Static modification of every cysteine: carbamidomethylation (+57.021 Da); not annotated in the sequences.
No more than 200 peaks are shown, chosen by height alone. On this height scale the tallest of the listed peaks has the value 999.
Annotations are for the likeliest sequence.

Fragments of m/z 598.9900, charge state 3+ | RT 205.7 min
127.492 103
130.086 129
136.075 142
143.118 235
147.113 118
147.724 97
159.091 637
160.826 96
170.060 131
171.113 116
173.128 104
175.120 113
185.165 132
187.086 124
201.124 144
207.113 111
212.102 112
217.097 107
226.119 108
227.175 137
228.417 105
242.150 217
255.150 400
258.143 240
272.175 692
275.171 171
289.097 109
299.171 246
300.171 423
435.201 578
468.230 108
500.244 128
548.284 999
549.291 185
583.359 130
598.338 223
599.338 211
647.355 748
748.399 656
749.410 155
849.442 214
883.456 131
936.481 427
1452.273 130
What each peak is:
548.284  y4
647.355  y5
272.175  a2
748.399  y6
159.091  imm. W
435.201  y3
936.481  y8
300.171  b2
299.171  internal LQG
258.143  y2-NH3
143.118  internal GI-CO
242.150  internal LQ
849.442  y7
549.291  y4 13C
275.171  y2
201.124  internal TV
227.175  internal LL
130.086  y1-NH3
147.113  y1
171.113  internal GI
289.097  internal CQ
173.128  internal TV-CO
Suggested sequence: WLLQGIFSTTVLCQK with an M+1 precursor
Certainty: moderate, 80%
Also possible: WLLQ(+0.98)GIFSTTVLCQK (very low, 10%)
Protein: Large neutral amino acids transporter small subunit 1 (SLC7A5, Q01650) | Neutral mass: 1793.948 Da (M+1 peak)

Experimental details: Species: Homo sapiens. Sample conditions: material: cultured cells; medium: RPMI 1640 with 10% fetal calf serum. The proteins underwent trypsin digestion. Precursor fragmentation: HCD.